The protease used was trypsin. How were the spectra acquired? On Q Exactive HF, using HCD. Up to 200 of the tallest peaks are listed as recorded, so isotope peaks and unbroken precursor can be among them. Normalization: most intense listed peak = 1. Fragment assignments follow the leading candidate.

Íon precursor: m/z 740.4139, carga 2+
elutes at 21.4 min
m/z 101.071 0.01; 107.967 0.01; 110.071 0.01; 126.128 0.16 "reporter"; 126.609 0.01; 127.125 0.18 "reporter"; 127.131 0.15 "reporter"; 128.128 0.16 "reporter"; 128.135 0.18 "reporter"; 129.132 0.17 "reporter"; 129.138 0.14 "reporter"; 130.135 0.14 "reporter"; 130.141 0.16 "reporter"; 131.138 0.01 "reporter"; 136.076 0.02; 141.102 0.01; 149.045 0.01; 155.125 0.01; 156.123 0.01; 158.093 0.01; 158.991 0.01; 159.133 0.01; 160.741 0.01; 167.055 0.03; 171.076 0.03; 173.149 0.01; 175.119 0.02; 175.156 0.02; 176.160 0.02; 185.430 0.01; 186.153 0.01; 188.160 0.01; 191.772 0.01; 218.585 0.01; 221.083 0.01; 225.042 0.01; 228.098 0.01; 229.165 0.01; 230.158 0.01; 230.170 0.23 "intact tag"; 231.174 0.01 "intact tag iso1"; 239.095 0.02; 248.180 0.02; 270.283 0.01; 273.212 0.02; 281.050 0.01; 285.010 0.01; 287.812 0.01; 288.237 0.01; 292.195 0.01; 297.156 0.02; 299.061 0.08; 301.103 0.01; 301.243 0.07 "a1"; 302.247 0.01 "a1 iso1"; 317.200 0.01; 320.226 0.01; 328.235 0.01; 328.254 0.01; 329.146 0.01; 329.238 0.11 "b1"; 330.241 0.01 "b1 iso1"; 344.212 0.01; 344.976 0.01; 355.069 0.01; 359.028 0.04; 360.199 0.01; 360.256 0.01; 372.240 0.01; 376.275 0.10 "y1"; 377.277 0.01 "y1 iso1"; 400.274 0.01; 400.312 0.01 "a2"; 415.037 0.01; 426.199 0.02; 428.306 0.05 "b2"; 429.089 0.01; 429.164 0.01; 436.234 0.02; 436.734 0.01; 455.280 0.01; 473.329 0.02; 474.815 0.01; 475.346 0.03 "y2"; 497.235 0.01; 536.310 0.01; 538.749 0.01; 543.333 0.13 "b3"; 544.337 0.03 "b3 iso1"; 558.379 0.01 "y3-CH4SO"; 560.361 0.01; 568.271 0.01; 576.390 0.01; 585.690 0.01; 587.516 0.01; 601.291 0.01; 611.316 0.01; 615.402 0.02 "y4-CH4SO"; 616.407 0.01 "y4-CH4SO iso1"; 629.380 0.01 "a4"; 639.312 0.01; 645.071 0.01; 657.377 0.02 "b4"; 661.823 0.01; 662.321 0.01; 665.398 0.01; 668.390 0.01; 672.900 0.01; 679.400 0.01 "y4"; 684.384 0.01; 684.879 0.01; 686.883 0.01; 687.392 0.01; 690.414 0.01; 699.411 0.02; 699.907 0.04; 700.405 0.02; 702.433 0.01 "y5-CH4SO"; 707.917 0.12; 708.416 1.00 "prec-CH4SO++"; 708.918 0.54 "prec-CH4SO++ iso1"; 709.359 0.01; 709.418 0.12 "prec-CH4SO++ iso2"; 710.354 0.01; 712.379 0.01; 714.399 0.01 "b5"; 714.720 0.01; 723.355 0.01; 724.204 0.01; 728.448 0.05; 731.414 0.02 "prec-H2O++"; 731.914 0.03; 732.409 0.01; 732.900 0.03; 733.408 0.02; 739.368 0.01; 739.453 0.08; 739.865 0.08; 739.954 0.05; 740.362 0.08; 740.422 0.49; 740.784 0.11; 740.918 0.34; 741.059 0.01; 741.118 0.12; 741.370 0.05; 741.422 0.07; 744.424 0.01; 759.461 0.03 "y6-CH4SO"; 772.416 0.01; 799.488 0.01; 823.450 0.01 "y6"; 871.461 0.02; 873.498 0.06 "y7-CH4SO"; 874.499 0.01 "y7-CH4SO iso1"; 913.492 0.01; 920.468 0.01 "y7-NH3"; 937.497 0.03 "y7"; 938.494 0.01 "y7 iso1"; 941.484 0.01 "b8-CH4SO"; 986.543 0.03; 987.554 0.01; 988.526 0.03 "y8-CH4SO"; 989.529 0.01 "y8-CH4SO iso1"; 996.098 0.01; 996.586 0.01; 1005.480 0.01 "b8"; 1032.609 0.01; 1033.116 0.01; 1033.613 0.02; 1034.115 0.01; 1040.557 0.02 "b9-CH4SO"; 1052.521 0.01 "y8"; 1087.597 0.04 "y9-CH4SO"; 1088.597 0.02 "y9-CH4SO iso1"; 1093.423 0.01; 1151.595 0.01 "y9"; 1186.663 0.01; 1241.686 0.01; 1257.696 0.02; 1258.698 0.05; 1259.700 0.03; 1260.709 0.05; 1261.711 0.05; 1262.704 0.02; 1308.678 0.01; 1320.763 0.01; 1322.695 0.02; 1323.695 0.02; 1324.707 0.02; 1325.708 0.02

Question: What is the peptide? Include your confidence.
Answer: {"[TMT6plex]-VVDNGSGM[Oxidation]VK[TMT6plex]": 0.99}

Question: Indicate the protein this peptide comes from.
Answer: Skeletal muscle actin 1 (ActSK1, A0A0B5J9E4), residues 10 to 19.

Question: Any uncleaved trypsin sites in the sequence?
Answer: It has none.

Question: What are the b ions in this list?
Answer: b1, b2, b3, b4, b5 and b8.